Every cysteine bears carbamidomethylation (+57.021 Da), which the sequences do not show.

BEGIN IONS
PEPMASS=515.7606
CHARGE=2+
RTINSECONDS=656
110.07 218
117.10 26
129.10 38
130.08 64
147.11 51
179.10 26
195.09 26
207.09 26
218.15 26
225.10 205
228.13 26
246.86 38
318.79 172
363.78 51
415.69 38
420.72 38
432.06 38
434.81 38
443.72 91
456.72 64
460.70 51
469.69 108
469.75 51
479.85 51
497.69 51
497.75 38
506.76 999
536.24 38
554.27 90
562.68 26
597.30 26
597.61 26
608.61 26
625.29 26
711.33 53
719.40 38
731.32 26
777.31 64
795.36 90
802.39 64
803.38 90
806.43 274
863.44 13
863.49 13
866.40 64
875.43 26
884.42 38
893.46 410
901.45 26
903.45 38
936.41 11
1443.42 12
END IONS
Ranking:
  HSSIEASTAK	99%
PTMs: none; Explained intensity: 64%; Cleavages seen: 7 of 9; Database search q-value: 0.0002; Protein match: Polyol transporter like (CEY00_Acc31066, A0A2R6PAM5); Protein positions: 445-454; Organism: Actinidia chinensis; Observed mass: 1029.507 Da
Assigned peaks:
m/z 110.07: H immonium
m/z 129.10: y(1)-H2O
m/z 130.08: y(1)-NH3
m/z 147.11: y(1)
m/z 207.09: b(2)-H2O
m/z 218.15: y(2)
m/z 225.10: b(2)
m/z 506.76: precursor-H2O^2+
m/z 536.24: b(5)-H2O
m/z 554.27: b(5)
m/z 597.30: a(6)
m/z 625.29: b(6)
m/z 719.40: y(7)
m/z 795.36: b(8)-H2O
m/z 806.43: y(8)
m/z 866.40: b(9)-H2O
m/z 884.42: b(9)
m/z 893.46: y(9)

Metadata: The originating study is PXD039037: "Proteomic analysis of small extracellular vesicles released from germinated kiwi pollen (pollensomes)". The sample is from Actinidia chinensis. Sample details: material: extracellular vesicles from pollen; treatment: germinated pollen; medium: germination medium (10% sucrose, boric acid, calcium nitrate). Enzymatic digestion was performed using trypsin. Instrument: TripleTOF 6600.